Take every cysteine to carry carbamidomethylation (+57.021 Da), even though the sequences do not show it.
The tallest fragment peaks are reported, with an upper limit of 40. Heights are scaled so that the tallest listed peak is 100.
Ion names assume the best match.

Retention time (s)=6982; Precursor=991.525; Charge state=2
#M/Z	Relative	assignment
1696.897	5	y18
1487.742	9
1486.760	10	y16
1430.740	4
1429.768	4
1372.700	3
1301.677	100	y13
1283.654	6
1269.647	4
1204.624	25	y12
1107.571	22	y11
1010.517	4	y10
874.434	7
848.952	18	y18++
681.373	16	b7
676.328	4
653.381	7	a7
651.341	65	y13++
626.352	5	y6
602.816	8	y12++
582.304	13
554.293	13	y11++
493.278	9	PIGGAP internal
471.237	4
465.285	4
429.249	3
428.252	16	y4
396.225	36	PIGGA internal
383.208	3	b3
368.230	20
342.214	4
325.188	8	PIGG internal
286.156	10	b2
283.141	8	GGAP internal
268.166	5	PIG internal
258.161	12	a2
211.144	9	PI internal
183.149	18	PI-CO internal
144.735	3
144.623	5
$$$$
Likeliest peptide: WVPIGGAPPPPGTEPTPPSK
How sure: near certain, 99%
Competing matches: none found
Modified residues: none
Cleavages seen: 9 of 19
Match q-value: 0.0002
Source protein: High molecular mass nuclear antigen (O57580)
Species: Gallus gallus
Observed mass: 1981.035 Da

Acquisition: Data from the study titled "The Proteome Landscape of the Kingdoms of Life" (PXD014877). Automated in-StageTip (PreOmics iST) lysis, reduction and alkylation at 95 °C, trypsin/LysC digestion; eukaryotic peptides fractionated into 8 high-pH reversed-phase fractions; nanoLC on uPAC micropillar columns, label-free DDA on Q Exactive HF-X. Digestion protease: trypsin. Fragmentation type: HCD.